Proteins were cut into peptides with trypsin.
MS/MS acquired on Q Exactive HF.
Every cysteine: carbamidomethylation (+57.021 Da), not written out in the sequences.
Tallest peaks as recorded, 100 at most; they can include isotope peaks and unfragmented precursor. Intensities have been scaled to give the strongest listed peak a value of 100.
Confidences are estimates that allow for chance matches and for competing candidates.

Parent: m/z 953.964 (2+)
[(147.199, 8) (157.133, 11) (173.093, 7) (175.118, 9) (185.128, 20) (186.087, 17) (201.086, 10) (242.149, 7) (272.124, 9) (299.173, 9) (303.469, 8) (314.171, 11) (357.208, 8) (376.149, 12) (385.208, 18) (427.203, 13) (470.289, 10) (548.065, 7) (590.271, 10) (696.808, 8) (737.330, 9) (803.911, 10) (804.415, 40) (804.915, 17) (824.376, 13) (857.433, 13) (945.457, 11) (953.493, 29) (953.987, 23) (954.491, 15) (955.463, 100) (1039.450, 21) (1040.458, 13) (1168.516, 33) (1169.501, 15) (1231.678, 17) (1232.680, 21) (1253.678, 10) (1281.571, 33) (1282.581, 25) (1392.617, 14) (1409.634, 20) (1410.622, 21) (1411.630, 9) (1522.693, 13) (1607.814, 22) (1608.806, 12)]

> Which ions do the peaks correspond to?
175.118 = y1 +R, 427.203 = y3 +HD, 590.271 = y4 +Y, 737.330 = y5 +F, 824.376 = y6 +S, 1039.450 = y8 +NT, 1168.516 = y9 +E, 1281.571 = y10 +L, 1409.634 = y11 +Q, 185.128 = b2 +LA, 314.171 = b3 +E, 385.208 = b4 +A, 1392.617 = y11-NH3, 696.808 = y11-NH3++, 157.133 = a2, 945.457 = precursor-NH3++, 173.093 = internal-AE-CO, 201.086 = internal-AE, 242.149 = internal-LQ, 272.124 = internal-AEA, 1040.458 = y8 iso1, 1282.581 = y10 iso1

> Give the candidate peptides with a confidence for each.
LAEALQLENTSFYHDR [99%]

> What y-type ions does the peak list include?
y1, y3, y4, y5, y6, y8, y9, y10 and y11.

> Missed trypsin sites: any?
There are none.